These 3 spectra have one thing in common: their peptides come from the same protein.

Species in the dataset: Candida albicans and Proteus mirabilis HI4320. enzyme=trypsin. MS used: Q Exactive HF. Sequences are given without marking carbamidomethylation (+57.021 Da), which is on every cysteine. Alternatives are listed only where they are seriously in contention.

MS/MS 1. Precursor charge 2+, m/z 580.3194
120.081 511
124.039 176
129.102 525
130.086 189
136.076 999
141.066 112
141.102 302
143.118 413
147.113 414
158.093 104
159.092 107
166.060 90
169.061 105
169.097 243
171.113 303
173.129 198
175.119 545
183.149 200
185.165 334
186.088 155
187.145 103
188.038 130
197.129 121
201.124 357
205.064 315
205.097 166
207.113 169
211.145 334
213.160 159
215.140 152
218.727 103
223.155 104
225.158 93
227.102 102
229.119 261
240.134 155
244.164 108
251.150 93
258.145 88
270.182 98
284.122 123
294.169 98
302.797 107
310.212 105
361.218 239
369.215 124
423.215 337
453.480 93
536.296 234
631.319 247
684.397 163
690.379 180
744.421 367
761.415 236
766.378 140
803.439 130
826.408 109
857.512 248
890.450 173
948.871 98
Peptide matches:
1) GLVEATLDSVR	firm, 99%
Peak assignments:
175.119	y1
143.118	a2
171.113	b2
361.218	y3
761.415	y7
690.379	y6
890.450	y8
684.397	b7
158.093	y1-NH3
270.182	b3

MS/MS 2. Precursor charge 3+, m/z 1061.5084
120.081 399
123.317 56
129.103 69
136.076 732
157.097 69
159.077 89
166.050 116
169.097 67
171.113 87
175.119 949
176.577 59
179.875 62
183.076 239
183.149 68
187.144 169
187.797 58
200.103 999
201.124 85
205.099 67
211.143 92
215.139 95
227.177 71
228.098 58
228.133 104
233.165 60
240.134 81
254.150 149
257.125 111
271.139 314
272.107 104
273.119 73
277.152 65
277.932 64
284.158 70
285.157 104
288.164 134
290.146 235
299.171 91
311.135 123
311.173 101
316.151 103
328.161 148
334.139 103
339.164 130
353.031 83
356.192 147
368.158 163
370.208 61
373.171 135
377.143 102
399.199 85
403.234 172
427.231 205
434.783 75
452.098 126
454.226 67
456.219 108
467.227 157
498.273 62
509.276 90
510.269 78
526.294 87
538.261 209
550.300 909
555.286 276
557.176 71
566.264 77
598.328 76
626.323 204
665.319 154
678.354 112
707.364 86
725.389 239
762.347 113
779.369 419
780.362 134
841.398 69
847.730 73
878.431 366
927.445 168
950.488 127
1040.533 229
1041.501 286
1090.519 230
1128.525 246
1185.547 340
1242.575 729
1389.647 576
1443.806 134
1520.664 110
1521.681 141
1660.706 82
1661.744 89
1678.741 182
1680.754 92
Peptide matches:
1) AQAQGVAVSDIYSTLGTMFGGSYVNDFIDR	firm, 99%
Peak assignments:
200.103	b2
175.119	y1
550.300	y4
136.076	immonium Y
1242.575	y11
1389.647	y12
779.369	y6
120.081	immonium F
878.431	y7
1185.547	y10
271.139	b3
1041.501	y8
555.286	b6
1128.525	y9
725.389	b8
183.076	b2-NH3
290.146	y2
1040.533	b11
538.261	b6-NH3
626.323	b7
1678.741	y15
403.234	y3
187.144	int(TL-CO)
927.445	b10
665.319	y5
328.161	int(QAQ)
356.192	int(AQGV)
1521.681	y13 iso1
373.171	int(AVSD)
762.347	y6-NH3
257.125	int(AQG)
1520.664	y13
456.219	b5
285.157	int(QGV)
228.133	int(GVA)
316.151	int(SDI)
377.143	int(NDF)
215.139	int(TL)
1661.744	y15-NH3
159.077	int(GT)
171.113	int(VA)
399.199	b4
598.328	a7
273.119	y2-NH3
129.103	int(GV-CO)
157.097	int(GV)
277.152	int(IY)

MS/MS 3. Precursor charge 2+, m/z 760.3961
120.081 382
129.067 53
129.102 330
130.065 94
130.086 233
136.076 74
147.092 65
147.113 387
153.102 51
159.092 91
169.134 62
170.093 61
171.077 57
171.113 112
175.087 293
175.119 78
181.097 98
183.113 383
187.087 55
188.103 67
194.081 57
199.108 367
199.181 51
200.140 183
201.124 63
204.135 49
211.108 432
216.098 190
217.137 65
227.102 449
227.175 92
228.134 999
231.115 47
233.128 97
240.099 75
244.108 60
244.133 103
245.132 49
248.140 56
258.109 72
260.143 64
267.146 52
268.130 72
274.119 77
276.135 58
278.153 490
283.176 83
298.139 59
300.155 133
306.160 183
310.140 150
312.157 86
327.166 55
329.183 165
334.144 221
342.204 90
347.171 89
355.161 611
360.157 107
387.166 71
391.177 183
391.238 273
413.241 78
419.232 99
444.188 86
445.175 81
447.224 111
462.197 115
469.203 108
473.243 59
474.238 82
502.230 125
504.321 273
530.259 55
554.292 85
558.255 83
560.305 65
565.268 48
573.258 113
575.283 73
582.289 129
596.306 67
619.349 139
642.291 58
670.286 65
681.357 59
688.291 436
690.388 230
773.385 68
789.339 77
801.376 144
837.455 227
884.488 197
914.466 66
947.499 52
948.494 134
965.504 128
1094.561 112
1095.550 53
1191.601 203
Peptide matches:
1) LNTPEQFADILMK	firm, 99%
Peak assignments:
228.134	b2
355.161	int(PEQ)
278.153	y2
688.291	int(PEQFAD)
211.108	b2-NH3
147.113	y1
120.081	immonium F
129.102	y1-H2O
391.238	y3
504.321	y4
130.086	y1-NH3
690.388	y6
837.455	y7
1191.601	y10
200.140	a2
329.183	b3
619.349	y5
948.494	y8-NH3
300.155	int(ADI)
965.504	y8
502.230	int(PEQF)
462.197	int(QFAD)
1094.561	y9
447.224	int(FADI)
419.232	y7++
342.204	int(DIL)
347.171	int(QFA)
312.157	b3-NH3
413.241	int(ADIL)
596.306	y10++
260.143	y2-H2O
473.243	int(DILM)
947.499	y8-H2O

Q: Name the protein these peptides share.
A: Efflux pump membrane transporter (acrB, B4EU69, Proteus mirabilis).

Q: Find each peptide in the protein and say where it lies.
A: LNTPEQFADILMK (240-252), AQAQGVAVSDIYSTLGTMFGGSYVNDFIDR (735-764), GLVEATLDSVR (961-971).

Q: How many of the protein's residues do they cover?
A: 54/1052 residues (5%).